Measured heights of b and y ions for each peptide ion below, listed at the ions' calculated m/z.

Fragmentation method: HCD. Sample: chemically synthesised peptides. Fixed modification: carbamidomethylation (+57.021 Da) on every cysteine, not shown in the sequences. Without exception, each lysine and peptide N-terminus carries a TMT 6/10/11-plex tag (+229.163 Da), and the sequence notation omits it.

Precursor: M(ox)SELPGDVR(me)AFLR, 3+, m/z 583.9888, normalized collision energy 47
1. 1044.59[1] <y9>
2. 775.49[2] <y6>
3. 706.36[2] <b4>
4. 687.38[4] <y12 2+>
5. 643.86[5] <y11 2+>
6. 593.28[7] <b3>
7. 579.34[4] <y10 2+>
8. 522.80[7] <y9 2+>
9. 506.31[26] <y4>
10. 464.24[3] <b2>
11. 445.76[1] <y7 2+>
12. 435.27[7] <y3>
13. 388.25[100] <y6 2+>
14. 377.21[3] <b1>
15. 338.72[2] <y5 2+>
16. 288.20[4] <y2>
17. 175.12[43] <y1>

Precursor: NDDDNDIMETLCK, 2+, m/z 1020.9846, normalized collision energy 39
1. 1582.73[3] <y11>
2. 1505.66[3] <b11>
3. 1467.70[5] <y10>
4. 1392.58[7] <b10>
5. 1352.68[11] <y9>
6. 1291.53[15] <b9>
7. 1238.63[4] <y8>
8. 1162.49[15] <b8>
9. 1123.61[17] <y7>
10. 1031.45[24] <b7>
11. 1010.52[24] <y6>
12. 918.36[100] <b6>
13. 879.48[18] <y5>
14. 803.34[12] <b5>
15. 750.44[29] <y4>
16. 689.29[55] <b4>
17. 649.39[21] <y3>
18. 574.27[44] <b3>
19. 536.31[50] <y2>
20. 459.24[39] <b2>
21. 376.28[41] <y1>
22. 344.21[22] <b1>

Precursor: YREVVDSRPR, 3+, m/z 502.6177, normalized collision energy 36
1. 1078.57[1] <b7>
2. 991.54[28] <b6>
3. 828.47[2] <y7>
4. 630.33[3] <y5>
5. 617.84[5] <b8 2+>
6. 539.79[2] <b7 2+>
7. 515.30[13] <y4>
8. 496.27[50] <b6 2+>
9. 438.76[4] <b5 2+>
10. 414.74[2] <y7 2+>
11. 393.23[3] <b1>
12. 389.23[5] <b4 2+>
13. 365.20[1] <y6 2+>
14. 339.69[8] <b3 2+>
15. 315.67[2] <y5 2+>
16. 275.17[8] <b2 2+>
17. 272.17[13] <y2>
18. 258.16[100] <y4 2+>
19. 214.64[1] <y3 2+>
20. 175.12[14] <y1>

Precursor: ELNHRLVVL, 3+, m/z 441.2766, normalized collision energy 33
1. 736.48[1] <y6>
2. 723.40[1] <b4>
3. 599.42[2] <y5>
4. 595.86[32] <b8 2+>
5. 586.34[5] <b3>
6. 546.33[100] <b7 2+>
7. 496.80[43] <b6 2+>
8. 472.30[4] <b2>
9. 440.25[41] <b5 2+>
10. 359.21[5] <b1>
11. 231.17[7] <y2>
12. 132.10[19] <y1>

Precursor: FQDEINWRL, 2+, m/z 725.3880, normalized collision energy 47
1. 1073.54[1] <y8>
2. 976.49[10] <b6>
3. 945.48[2] <y7>
4. 862.45[10] <b5>
5. 830.45[15] <y6>
6. 749.37[67] <b4>
7. 701.41[8] <y5>
8. 620.32[100] <b3>
9. 588.33[23] <y4>
10. 505.30[25] <b2>
11. 474.28[9] <y3>
12. 377.24[44] <b1>
13. 288.20[12] <y2>
14. 132.10[2] <y1>

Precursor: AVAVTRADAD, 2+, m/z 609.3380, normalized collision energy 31
1. 917.47[7] <y9>
2. 818.40[7] <y8>
3. 747.36[2] <y7>
4. 671.43[4] <b5>
5. 648.29[2] <y6>
6. 570.38[15] <b4>
7. 547.25[1] <y5>
8. 542.82[24] <b9 2+>
9. 507.30[100] <b8 2+>
10. 471.31[9] <b3>
11. 449.79[3] <b7 2+>
12. 414.27[12] <b6 2+>
13. 400.28[11] <b2>
14. 301.21[13] <b1>
15. 205.08[4] <y2>
16. 134.04[1] <y1>

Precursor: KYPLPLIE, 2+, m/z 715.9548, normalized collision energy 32
1. 1170.77[5] <b6>
2. 960.63[21] <b4>
3. 847.54[1] <b3>
4. 844.48[1] <y7>
5. 750.49[9] <b2>
6. 681.42[2] <y6>
7. 642.43[48] <b7 2+>
8. 587.43[8] <b1>
9. 585.89[100] <b6 2+>
10. 529.34[21] <b5 2+>
11. 480.82[64] <b4 2+>
12. 471.28[16] <y4>
13. 261.14[12] <y2>
14. 148.06[3] <y1>

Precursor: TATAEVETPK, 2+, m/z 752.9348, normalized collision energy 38
1. 1174.65[4] <y9>
2. 1103.61[5] <y8>
3. 1032.54[17] <b8>
4. 1002.57[7] <y7>
5. 931.49[36] <b7>
6. 802.45[29] <b6>
7. 703.38[58] <b5>
8. 574.38[28] <y3>
9. 503.30[25] <b3>
10. 473.33[100] <y2>
11. 402.26[24] <b2>
12. 376.28[19] <y1>
13. 331.22[27] <b1>

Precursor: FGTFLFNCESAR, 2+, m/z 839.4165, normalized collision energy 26
1. 795.46[100] <b5>
2. 736.30[32] <y6>
3. 682.38[59] <b4>
4. 622.26[16] <y5>
5. 535.31[53] <b3>
6. 462.23[8] <y4>
7. 434.26[35] <b2>
8. 377.24[92] <b1>
9. 333.19[67] <y3>
10. 246.16[9] <y2>
11. 175.12[78] <y1>

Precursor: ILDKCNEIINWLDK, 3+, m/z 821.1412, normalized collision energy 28
1. 1259.72[2] <y8>
2. 1130.68[8] <y7>
3. 1060.08[11] <y13 2+>
4. 1043.57[47] <b13 2+>
5. 1017.59[23] <y6>
6. 1003.54[5] <y12 2+>
7. 986.06[19] <b12 2+>
8. 946.03[39] <y11 2+>
9. 929.52[30] <b11 2+>
10. 904.51[46] <y5>
11. 836.48[82] <b10 2+>
12. 790.47[27] <y4>
13. 779.46[100] <b9 2+>
14. 722.92[99] <b8 2+>
15. 666.37[62] <b7 2+>
16. 604.39[39] <y3>
17. 601.85[11] <b6 2+>
18. 571.37[35] <b3>
19. 544.83[6] <b5 2+>
20. 491.30[37] <y2>
21. 464.82[4] <b4 2+>
22. 456.34[6] <b2>
23. 395.74[2] <y4 2+>
24. 376.28[69] <y1>
25. 343.25[15] <b1>

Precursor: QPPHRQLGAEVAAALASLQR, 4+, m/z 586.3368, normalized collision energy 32
1. 900.53[10] <y9>
2. 885.00[2] <b15 2+>
3. 829.49[35] <y8>
4. 828.46[47] <b14 2+>
5. 792.94[47] <b13 2+>
6. 758.45[41] <y7>
7. 757.43[65] <b12 2+>
8. 723.41[4] <b19 3+>
9. 721.91[53] <b11 2+>
10. 689.39[4] <b4>
11. 687.41[47] <y6>
12. 672.37[96] <b10 2+>
13. 607.85[10] <b9 2+>
14. 600.34[6] <y12 2+>
15. 574.33[100] <y5>
16. 572.33[4] <b8 2+>
17. 552.64[10] <b14 3+>
18. 528.97[35] <b13 3+>
19. 505.29[82] <b12 3+>
20. 503.29[55] <y4>
21. 481.61[61] <b11 3+>
22. 448.58[43] <b10 3+>
23. 416.26[12] <y3>
24. 405.57[4] <b9 3+>
25. 358.23[12] <b1>
26. 344.21[4] <y6 2+>
27. 303.18[8] <y2>
28. 175.12[10] <y1>

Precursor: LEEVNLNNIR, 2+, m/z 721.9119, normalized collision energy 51
1. 927.53[1] <b6>
2. 842.48[3] <y7>
3. 814.45[25] <b5>
4. 743.42[2] <y6>
5. 700.41[26] <b4>
6. 629.37[3] <y5>
7. 601.34[100] <b3>
8. 516.29[5] <y4>
9. 472.30[68] <b2>
10. 402.25[5] <y3>
11. 343.25[40] <b1>
12. 288.20[10] <y2>
13. 175.12[56] <y1>